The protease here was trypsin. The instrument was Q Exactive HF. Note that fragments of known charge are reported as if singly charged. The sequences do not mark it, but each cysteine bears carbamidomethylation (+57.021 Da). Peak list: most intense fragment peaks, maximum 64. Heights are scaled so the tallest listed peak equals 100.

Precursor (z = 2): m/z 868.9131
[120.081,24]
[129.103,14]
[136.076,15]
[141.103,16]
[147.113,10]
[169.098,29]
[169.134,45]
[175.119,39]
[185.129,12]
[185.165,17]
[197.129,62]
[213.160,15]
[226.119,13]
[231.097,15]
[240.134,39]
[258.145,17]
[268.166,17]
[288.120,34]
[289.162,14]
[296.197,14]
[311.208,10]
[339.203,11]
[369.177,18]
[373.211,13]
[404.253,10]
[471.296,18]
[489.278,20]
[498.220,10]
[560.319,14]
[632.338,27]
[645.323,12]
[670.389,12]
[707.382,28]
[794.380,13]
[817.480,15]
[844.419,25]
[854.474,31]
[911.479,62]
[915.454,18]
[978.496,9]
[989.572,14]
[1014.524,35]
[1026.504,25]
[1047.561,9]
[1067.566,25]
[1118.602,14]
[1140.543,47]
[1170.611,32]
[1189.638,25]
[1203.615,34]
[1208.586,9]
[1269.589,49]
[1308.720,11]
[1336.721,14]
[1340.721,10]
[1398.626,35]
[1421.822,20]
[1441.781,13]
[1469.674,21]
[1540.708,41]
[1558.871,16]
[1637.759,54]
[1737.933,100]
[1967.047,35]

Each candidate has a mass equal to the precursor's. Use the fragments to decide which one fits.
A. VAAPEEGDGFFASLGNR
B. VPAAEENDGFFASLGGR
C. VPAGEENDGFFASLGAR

B, VPAAEENDGFFASLGGR. Matched fragment ions of the b and y series: 8 for A, 16 for B and 6 for C.

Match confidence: 99%
Fragment annotation: [(120.081, "imm(F)"), (169.134, "a2"), (175.119, "y1"), (197.129, "b2"), (240.134, "internal PAA"), (258.145, "internal SLG"), (268.166, "b3"), (289.162, "y3"), (311.208, "a4"), (339.203, "b4"), (369.177, "internal PAAE"), (489.278, "y5"), (498.220, "internal PAAEE"), (560.319, "y6"), (707.382, "y7"), (911.479, "y9"), (1026.504, "y10"), (1140.543, "y11"), (1269.589, "y12"), (1398.626, "y13"), (1469.674, "y14"), (1540.708, "y15"), (1637.759, "y16")]